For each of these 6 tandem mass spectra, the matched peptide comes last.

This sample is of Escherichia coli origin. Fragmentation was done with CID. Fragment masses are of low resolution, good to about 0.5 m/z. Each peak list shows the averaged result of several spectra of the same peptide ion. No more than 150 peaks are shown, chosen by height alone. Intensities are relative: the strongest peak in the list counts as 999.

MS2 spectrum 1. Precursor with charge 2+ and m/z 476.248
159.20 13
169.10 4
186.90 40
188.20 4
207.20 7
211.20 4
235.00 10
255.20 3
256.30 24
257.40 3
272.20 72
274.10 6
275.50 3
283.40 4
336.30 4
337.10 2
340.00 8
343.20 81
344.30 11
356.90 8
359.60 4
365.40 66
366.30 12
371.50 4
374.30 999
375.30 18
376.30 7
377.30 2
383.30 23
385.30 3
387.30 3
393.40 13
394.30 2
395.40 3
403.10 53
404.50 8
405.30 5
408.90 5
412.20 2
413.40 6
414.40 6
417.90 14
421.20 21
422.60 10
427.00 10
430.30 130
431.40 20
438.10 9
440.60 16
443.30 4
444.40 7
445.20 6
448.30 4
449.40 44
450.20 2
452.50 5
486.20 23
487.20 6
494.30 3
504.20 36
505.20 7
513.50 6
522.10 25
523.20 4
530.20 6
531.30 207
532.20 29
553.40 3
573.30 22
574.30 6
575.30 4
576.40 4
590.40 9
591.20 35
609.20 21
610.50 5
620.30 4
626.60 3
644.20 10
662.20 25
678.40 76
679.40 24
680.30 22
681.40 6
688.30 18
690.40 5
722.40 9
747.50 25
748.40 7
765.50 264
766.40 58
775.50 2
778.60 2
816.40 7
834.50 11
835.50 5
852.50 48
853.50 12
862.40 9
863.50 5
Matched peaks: [(272.20, "y2 +PR"), (343.20, "y3 +A"), (430.30, "y4 +S"), (531.30, "y5 +T"), (678.40, "y6 +F"), (765.50, "y7 +S"), (383.30, "y7^2"), (852.50, "y8 +S"), (421.20, "b4"), (609.20, "b6 +TS"), (680.30, "b7 +A"), (747.50, "y7-18"), (374.30, "y7-18^2"), (504.20, "b5-18"), (591.20, "b6-18"), (431.40, "y4 iso1"), (505.20, "b5-18 iso1"), (532.20, "y5 iso1"), (679.40, "y6 iso1"), (681.40, "b7 iso1"), (748.40, "y7-18 iso1"), (766.40, "y7 iso1"), (853.50, "y8 iso1")]
Best hit: VSSFTSAPR
Conf.: 99%
Not ruled out: none found
Mods: none

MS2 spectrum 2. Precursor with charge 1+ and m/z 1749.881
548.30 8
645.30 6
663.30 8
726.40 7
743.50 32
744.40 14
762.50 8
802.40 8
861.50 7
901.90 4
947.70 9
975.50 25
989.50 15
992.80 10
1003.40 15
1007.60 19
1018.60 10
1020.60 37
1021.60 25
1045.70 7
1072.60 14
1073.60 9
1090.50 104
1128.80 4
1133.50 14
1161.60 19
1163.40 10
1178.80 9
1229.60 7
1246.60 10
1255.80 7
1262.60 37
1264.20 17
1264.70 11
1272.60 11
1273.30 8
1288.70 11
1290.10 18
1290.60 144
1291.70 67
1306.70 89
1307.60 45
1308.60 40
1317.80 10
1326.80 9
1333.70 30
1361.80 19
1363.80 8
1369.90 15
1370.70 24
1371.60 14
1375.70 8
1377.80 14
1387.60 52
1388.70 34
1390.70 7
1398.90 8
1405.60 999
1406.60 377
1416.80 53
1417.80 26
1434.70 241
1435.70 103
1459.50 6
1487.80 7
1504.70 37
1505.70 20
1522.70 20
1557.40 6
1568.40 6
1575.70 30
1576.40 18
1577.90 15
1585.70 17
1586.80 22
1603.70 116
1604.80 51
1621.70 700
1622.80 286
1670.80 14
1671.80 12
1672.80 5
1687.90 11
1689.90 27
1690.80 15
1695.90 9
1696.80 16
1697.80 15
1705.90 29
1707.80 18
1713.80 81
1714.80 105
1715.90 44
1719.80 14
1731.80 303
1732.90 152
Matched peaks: [(1434.70, "y13"), (1090.50, "b9"), (1290.60, "b11 +AE"), (1405.60, "b12 +D"), (1504.70, "b13 +V"), (1603.70, "b14 +V"), (1387.60, "b12-18"), (975.50, "a8"), (1262.60, "a11"), (1731.80, "prec-18"), (1291.70, "b11 iso1"), (1388.70, "b12-18 iso1"), (1406.60, "b12 iso1"), (1435.70, "y13 iso1"), (1505.70, "b13 iso1"), (1604.80, "b14 iso1")]
Best hit: WEGITRPYSAEDVVK
Conf.: 99%
Not ruled out: none found
Mods: none

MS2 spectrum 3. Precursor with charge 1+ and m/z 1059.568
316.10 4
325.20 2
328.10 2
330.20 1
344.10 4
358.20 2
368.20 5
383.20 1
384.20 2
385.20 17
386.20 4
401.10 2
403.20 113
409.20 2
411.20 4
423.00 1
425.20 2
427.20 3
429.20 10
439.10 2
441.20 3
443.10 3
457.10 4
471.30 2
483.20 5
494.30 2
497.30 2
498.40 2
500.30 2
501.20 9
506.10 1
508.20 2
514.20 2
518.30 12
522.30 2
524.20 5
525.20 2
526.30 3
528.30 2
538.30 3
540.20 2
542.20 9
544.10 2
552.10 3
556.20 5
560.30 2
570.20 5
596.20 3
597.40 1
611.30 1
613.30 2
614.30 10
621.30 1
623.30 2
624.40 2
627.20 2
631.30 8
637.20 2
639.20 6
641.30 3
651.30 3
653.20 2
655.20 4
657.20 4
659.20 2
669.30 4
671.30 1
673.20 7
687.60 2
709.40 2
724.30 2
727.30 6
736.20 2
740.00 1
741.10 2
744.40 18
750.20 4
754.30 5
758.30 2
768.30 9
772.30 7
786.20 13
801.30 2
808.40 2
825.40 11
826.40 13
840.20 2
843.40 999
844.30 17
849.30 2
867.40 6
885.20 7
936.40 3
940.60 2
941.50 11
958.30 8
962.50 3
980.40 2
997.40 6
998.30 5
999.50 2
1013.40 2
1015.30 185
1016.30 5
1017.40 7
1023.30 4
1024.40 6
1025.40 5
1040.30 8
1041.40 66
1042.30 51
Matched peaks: [(403.20, "y3 +EVR"), (843.40, "y7"), (1041.40, "prec-18"), (844.30, "y7 iso1")]
Best hit: TDVLIDEVR
Conf.: 99%
Not ruled out: none found
Mods: none

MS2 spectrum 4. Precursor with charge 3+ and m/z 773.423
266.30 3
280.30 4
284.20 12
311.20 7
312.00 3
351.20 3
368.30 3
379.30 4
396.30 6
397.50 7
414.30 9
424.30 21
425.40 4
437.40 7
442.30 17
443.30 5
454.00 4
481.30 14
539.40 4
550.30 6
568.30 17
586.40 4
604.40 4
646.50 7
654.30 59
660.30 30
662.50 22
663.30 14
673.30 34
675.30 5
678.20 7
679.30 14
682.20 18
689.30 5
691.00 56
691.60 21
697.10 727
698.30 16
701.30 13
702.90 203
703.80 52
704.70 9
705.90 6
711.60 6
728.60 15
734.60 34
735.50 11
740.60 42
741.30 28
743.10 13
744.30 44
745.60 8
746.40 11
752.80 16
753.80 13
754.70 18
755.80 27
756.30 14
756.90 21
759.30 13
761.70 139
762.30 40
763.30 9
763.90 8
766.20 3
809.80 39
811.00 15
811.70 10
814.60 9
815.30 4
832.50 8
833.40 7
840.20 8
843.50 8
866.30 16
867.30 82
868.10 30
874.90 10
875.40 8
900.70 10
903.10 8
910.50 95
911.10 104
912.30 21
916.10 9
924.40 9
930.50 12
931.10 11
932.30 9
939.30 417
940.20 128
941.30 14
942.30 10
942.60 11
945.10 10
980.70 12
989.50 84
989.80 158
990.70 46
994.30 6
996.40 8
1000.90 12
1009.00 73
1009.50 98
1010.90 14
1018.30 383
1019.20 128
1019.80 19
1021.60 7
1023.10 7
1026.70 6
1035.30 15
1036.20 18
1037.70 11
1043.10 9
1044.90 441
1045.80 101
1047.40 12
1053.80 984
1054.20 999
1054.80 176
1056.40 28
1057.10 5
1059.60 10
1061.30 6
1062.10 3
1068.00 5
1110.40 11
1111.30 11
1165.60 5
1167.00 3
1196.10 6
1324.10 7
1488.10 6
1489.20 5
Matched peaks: [(662.50, "y14^2"), (744.30, "y15^2 +Y"), (809.80, "y16^2 +M"), (867.30, "y17^2 +D"), (910.50, "y18^2 +S"), (939.30, "y19^2 +G"), (989.80, "y20^2 +T"), (660.30, "y20^3"), (1018.30, "y21^2 +G"), (1053.80, "y22^2 +A"), (702.90, "y22^3"), (740.60, "y23^3 +I"), (1009.00, "y21-18^2"), (424.30, "b5-18"), (697.10, "y22-18^3 or y22-17^3"), (1044.90, "y22-18^2 or y22-17^2"), (425.40, "b5-18 iso1")]
Best hit: VIAGTGSDMYSAIIGAIGALRGPK
Conf.: 99%
Not ruled out: none found
Mods: none

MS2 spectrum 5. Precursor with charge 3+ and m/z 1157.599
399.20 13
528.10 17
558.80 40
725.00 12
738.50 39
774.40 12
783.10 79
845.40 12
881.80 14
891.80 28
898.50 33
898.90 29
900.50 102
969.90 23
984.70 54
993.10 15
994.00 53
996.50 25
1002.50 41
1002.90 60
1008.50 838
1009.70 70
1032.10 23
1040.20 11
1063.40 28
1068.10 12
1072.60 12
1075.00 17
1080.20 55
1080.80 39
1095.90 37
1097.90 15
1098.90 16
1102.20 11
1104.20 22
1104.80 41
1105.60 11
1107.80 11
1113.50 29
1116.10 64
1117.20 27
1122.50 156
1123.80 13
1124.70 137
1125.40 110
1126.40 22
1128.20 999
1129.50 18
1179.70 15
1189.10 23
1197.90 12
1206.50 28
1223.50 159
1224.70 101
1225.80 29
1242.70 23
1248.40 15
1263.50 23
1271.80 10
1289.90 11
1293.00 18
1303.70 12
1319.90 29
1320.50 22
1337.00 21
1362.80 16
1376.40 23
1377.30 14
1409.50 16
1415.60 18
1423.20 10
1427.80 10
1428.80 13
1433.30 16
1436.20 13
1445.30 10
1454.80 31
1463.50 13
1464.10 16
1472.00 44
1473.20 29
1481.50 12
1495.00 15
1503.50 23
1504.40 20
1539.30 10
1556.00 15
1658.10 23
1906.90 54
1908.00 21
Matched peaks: [(1124.70, "y20^2"), (1658.10, "y30^2"), (898.50, "b8"), (1223.50, "b11 +PID"), (1906.90, "b18"), (1032.10, "b19^2 +R"), (1319.90, "b24^2"), (1376.40, "b25^2 +L"), (1008.50, "b27^3 +RD"), (1128.20, "b30^3 +PFD"), (1206.50, "b11-17"), (1224.70, "b11 iso1"), (1908.00, "b18 iso1")]
Best hit: RIEELTGVPIDIISTGPDRTETMILRDPFDA
Conf.: 90%
Not ruled out: none found
Mods: none

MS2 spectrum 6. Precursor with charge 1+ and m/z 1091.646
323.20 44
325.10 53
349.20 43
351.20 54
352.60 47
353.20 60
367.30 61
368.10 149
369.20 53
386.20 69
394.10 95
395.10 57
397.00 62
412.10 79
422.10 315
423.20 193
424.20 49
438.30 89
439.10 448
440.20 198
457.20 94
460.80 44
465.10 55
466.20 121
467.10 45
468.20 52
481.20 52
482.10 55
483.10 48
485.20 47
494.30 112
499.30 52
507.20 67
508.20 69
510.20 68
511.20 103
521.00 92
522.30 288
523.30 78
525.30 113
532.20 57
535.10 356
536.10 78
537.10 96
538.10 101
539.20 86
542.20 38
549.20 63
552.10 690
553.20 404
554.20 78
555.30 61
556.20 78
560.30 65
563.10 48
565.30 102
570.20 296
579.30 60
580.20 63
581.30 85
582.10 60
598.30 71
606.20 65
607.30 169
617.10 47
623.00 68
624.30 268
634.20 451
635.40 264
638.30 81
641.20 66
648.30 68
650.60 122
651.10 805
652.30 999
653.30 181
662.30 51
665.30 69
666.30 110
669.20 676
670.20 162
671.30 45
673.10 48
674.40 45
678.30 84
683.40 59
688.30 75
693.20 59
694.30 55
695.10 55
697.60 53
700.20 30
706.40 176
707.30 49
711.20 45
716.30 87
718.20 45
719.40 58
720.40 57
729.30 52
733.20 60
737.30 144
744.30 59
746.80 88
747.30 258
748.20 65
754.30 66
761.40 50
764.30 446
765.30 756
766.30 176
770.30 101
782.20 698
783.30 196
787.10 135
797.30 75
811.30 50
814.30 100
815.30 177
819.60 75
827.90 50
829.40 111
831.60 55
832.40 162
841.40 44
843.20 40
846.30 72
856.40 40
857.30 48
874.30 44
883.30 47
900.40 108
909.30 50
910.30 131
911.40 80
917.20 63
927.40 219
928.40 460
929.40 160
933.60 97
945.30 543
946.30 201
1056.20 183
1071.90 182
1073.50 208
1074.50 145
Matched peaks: [(522.30, "y4"), (706.40, "y6 +AL"), (933.60, "y8 +NI"), (457.20, "b5"), (570.20, "b6 +L"), (669.20, "b7 +V"), (782.20, "b8 +L"), (945.30, "b9 +Y"), (439.10, "b5-18"), (552.10, "b6-18"), (651.10, "b7-18"), (764.30, "b8-18"), (927.40, "b9-18"), (1073.50, "prec-18"), (523.30, "y4 iso1"), (670.20, "b7 iso1"), (707.30, "y6 iso1"), (783.30, "b8 iso1"), (946.30, "b9 iso1")]
Best hit: SANIALVLYK
Conf.: 99%
Not ruled out: none found
Mods: none